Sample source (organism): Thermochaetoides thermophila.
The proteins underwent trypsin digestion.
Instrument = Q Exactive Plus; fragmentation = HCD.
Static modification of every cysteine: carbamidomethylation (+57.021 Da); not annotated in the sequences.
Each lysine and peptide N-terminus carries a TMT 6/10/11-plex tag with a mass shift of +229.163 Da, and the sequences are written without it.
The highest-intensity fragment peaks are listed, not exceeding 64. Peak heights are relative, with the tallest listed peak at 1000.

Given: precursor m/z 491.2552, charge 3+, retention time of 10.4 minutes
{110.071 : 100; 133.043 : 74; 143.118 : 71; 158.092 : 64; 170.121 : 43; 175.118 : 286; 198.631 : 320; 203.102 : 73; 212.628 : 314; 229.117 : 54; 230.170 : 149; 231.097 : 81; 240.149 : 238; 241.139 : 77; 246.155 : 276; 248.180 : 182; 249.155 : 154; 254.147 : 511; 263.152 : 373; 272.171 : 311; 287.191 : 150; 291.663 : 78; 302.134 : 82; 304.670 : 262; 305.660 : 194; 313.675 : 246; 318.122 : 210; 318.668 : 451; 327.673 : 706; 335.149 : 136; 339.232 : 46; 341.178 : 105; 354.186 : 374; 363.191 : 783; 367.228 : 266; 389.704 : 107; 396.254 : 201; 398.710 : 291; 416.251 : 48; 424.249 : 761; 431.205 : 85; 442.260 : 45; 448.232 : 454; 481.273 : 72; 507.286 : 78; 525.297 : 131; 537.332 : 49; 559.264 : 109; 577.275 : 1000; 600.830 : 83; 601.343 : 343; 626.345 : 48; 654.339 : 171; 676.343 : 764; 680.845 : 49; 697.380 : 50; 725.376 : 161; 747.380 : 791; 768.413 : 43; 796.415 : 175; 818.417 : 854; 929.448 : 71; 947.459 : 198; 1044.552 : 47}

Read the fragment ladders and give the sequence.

Precursor m/z 491.2552, charge 3+, neutral mass 1470.744 Da.

The y ions, taken from the C-terminus, build up from water plus a proton (19.018):
y1 175.118: +156.100 = R
y2 335.149: +160.031 = C(+57.02)
y3 448.232: +113.083 = L/I
y4 577.275: +129.043 = E
y5 676.343: +99.068 = V
y6 747.380: +71.037 = A
y7 818.417: +71.037 = A
y8 947.459: +129.042 = E
Remaining mass between the last y ion and MH+: 524.29 = a gap of unknown composition

b ions read from the N-terminal end; the starting point is a proton (1.007):
b1 287.191: +286.184 = G with the terminal +229.16
b2 424.249: +137.058 = H
b3 525.297: +101.048 = T
b4 654.339: +129.042 = E
b5 725.376: +71.037 = A
b6 796.415: +71.039 = A

This spectrum was matched to GHTEAAVELCR, which has a computed mass of 1470.745 Da. The steps do not tell L from I, so the letters chosen there are not shown by the ladders.

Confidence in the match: 0.99
Peaks accounted for: [(175.118, "y1"), (335.149, "y2"), (448.232, "y3"), (577.275, "y4"), (676.343, "y5"), (747.380, "y6"), (818.417, "y7"), (947.459, "y8"), (287.191, "b1"), (424.249, "b2"), (212.628, "b2 2+"), (525.297, "b3"), (263.152, "b3 2+"), (654.339, "b4"), (327.673, "b4 2+"), (725.376, "b5"), (363.191, "b5 2+"), (796.415, "b6"), (398.710, "b6 2+"), (158.092, "y1-NH3"), (318.122, "y2-NH3"), (431.205, "y3-NH3"), (559.264, "y4-H2O"), (929.448, "y8-H2O"), (507.286, "b3-H2O"), (254.147, "b3-H2O 2+"), (318.668, "b4-H2O 2+"), (354.186, "b5-H2O 2+"), (389.704, "b6-H2O 2+"), (396.254, "a2"), (626.345, "a4"), (697.380, "a5"), (768.413, "a6"), (203.102, "internal TE-CO"), (229.117, "internal VE"), (231.097, "internal TE"), (302.134, "internal TEA"), (110.071, "imm(H)"), (133.043, "imm(C(cam))"), (230.170, "whole tag")]